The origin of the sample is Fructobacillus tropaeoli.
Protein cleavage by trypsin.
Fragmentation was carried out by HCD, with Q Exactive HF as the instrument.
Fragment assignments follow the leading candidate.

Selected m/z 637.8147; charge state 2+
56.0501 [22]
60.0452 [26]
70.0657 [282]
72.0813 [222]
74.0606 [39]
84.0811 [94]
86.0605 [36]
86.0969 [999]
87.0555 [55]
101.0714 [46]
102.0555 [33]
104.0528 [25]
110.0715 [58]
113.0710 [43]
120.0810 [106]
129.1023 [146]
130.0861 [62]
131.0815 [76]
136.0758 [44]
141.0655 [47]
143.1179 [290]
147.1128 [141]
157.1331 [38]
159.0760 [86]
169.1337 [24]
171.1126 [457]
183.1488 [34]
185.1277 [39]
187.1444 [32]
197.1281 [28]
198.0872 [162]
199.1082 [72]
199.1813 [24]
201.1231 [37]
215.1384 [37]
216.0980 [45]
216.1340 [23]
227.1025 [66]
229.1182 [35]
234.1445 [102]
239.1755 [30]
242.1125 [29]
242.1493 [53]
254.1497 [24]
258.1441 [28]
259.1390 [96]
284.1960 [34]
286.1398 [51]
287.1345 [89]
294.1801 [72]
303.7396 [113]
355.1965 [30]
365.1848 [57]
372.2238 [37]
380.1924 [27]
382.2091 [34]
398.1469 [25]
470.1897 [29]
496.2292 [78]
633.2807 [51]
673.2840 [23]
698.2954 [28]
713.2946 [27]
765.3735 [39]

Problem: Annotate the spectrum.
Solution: {"60.0452": "immonium S", "74.0606": "immonium T", "84.0811": "immonium K-NH3", "86.0969": "immonium L/I", "102.0555": "immonium E", "104.0528": "immonium M", "110.0715": "immonium H", "129.1023": "y1-H2O", "130.0861": "y1-NH3", "131.0815": "a2", "141.0655": "b2-H2O", "147.1128": "y1", "157.1331": "int AL-CO", "159.0760": "b2", "185.1277": "int AL", "198.0872": "b3-H2O", "216.0980": "b3", "216.1340": "y2-H2O", "234.1445": "y2", "242.1493": "int GAL", "259.1390": "a4", "287.1345": "b4", "365.1848": "y3", "380.1924": "int LEH", "382.2091": "b5-H2O", "398.1469": "int EHM", "496.2292": "y4", "633.2807": "y5"}

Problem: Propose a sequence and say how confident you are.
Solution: GTGALLEHMMSK
Posterior probability: 99%